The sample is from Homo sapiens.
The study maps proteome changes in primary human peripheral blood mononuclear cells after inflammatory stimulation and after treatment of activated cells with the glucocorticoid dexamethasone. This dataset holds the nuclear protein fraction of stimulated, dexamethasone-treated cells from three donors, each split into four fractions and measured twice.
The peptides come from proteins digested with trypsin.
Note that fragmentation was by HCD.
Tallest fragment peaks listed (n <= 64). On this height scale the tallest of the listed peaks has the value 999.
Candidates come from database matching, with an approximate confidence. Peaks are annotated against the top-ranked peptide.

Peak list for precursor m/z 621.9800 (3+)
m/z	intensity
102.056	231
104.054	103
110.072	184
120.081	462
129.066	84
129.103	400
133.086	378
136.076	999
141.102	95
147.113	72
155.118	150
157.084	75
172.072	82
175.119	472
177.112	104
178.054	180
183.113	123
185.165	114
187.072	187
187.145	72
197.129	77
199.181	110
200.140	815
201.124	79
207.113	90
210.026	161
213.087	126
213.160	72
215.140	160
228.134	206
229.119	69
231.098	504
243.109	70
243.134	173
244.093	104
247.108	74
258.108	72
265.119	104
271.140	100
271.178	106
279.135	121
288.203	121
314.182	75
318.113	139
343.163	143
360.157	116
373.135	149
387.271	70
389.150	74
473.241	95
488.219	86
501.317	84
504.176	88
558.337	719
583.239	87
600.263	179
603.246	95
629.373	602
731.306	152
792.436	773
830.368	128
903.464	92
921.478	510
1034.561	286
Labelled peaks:
175.119  y(1) +R
288.203  y(2) +I
387.271  y(3) +V
501.317  y(4) +N
558.337  y(5) +G
629.373  y(6) +A
792.436  y(7) +Y
921.478  y(8) +E
1034.561  y(9) +I
228.134  b(2) +NI
343.163  b(3) +D
600.263  b(6) +AGE
731.306  b(7) +M
830.368  b(8) +V
271.178  y(2)-NH3
903.464  y(8)-H2O
583.239  b(6)-NH3
200.140  a(2)
129.066  int(AG)
172.072  int(GN)
185.165  int(VI-CO)
187.072  int(DA)
201.124  int(ID-CO)
213.160  int(VI)
215.140  int(IE-CO)
229.119  int(ID)
243.109  int(AGN)
243.134  int(IE)
244.093  int(DAG)
258.108  int(AGE)
271.140  int(GNV)
318.113  int(GEM)
360.157  int(EMV)
373.135  int(DAGE)
389.150  int(AGEM)
473.241  int(EMVI)
102.056  E immonium
104.054  M immonium
136.076  Y immonium
Rank 1: NIDAGEMVIEYAGNVIR
ID confidence: 99%
Theoretical neutral mass: 1862.9196 Da | Explained intensity: 69%